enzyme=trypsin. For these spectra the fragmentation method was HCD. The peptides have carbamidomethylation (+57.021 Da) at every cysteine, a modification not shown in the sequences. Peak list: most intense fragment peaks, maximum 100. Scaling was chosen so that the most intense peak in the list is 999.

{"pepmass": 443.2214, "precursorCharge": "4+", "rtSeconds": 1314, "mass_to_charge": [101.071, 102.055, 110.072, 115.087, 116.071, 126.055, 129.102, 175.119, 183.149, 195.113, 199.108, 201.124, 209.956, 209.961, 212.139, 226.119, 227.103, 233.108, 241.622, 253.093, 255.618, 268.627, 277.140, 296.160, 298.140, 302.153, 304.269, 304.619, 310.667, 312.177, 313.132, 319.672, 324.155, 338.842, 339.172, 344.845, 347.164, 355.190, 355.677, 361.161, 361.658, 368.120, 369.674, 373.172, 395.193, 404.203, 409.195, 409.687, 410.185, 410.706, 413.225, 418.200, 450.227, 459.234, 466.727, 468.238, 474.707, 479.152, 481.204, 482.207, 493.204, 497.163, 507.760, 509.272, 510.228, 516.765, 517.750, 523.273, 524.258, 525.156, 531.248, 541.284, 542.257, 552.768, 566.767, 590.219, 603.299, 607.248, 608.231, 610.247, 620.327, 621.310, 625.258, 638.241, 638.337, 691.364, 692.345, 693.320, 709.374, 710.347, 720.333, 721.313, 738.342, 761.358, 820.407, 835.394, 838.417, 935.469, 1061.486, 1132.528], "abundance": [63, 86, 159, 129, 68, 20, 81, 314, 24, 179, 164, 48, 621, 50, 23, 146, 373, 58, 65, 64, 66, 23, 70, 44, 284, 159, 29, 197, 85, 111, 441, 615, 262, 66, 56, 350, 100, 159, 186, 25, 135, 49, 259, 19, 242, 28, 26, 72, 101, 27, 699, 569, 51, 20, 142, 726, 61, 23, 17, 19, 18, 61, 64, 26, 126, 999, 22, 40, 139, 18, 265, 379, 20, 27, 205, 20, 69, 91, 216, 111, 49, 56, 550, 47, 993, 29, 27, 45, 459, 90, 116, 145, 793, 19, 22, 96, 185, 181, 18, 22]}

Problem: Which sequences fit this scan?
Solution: KEDHDLPPEAPQTHR (99%)

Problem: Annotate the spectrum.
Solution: 101.07 (imm. Q), 102.06 (imm. E), 110.07 (imm. H), 175.12 (y1), 195.11 (int PP), 199.11 (int PE-CO), 226.12 (int PQ), 227.10 (int PE), 253.09 (int DH), 255.62 (b4²⁺), 298.14 (int PEA), 304.62 (b5-NH3²⁺), 310.67 (y5-H2O²⁺), 312.18 (y2), 313.13 (b5²⁺), 319.67 (y5²⁺), 324.16 (int PPE), 344.85 (y9³⁺), 355.19 (y6²⁺), 361.16 (b6-NH3²⁺), 368.12 (int DHD), 369.67 (b6²⁺), 373.17 (b3), 395.19 (int PPEA), 409.20 (b7-H2O²⁺), 409.69 (b7-NH3²⁺), 410.71 (y7-H2O²⁺), 413.23 (y3), 418.20 (b7²⁺), 459.23 (y8-H2O²⁺), 466.73 (b8²⁺), 468.24 (y8²⁺), 481.20 (int DHDL), 493.20 (b4-NH3), 497.16 (int EDHD), 507.76 (y9-H2O²⁺), 510.23 (b4), 516.77 (y9²⁺), 523.27 (y4-H2O), 524.26 (y4-NH3), 531.25 (b9²⁺), 541.28 (y4), 566.77 (b10²⁺), 607.25 (b5-H2O), 608.23 (b5-NH3), 620.33 (y5-H2O), 621.31 (y5-NH3), 625.26 (b5), 638.34 (y5), 691.36 (y6-H2O), 692.35 (y6-NH3), 709.37 (y6), 710.35 (a6), 720.33 (b6-H2O), 721.31 (b6-NH3), 738.34 (b6), 820.41 (y7-H2O), 835.39 (b7), 838.42 (y7), 935.47 (y8), 1061.49 (b9), 1132.53 (b10)

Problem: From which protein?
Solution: Autism susceptibility gene 2 protein (AUTS2, Q8WXX7), residues 987 to 1001.

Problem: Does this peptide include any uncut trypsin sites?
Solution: 1, on the C-terminal side of K1.

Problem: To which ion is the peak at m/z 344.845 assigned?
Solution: What appears at m/z 344.845 is y9³⁺, namely the last 9 residues (PPEAPQTHR), charge 3+.

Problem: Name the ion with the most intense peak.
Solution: m/z: 516.765 | Ion: y9²⁺ | Description: the last 9 residues (PPEAPQTHR), charge 2+